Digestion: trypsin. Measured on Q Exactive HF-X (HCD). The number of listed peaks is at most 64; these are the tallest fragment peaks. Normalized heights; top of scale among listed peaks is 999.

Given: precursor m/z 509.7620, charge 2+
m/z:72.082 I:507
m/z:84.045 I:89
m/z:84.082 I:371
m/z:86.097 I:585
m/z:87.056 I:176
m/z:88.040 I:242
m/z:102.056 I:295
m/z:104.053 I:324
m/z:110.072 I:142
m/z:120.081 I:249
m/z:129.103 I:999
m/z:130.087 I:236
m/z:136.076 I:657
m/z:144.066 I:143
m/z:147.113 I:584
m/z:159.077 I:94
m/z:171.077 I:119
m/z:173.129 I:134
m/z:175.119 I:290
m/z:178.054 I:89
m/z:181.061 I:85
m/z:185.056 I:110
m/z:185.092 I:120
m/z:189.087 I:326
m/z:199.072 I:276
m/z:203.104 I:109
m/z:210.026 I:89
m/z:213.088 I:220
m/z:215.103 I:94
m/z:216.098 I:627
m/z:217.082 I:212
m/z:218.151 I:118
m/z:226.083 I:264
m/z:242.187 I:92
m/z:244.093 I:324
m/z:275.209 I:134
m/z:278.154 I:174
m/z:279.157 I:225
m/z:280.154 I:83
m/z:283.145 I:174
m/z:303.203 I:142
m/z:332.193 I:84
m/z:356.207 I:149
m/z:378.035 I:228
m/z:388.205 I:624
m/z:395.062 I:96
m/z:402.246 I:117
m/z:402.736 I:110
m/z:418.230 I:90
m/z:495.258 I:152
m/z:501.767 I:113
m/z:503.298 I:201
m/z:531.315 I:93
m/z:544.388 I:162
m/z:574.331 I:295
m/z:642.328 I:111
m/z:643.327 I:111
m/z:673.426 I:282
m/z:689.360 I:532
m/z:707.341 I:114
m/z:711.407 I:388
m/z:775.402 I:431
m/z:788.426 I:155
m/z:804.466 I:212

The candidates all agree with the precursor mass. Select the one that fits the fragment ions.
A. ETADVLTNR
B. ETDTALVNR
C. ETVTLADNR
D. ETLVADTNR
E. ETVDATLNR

Option E, ETVDATLNR.

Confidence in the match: almost certain, 99%
Fragment ions:
72.082 V immonium
84.045 E-H2O immonium
86.097 L/I immonium
87.056 N immonium
88.040 D immonium
102.056 a1
175.119 y1
203.104 a2
213.088 b2-H2O
279.157 y5-NH3^2
402.246 y3
503.298 y4
574.331 y5
689.360 y6
788.426 y7
Probable second peptide in the scan: NEPM[Oxidation]IDGVK (2+), giving y1 147.113, b2 244.093, y3 303.203, y4 418.230, y5 531.315, y7 775.402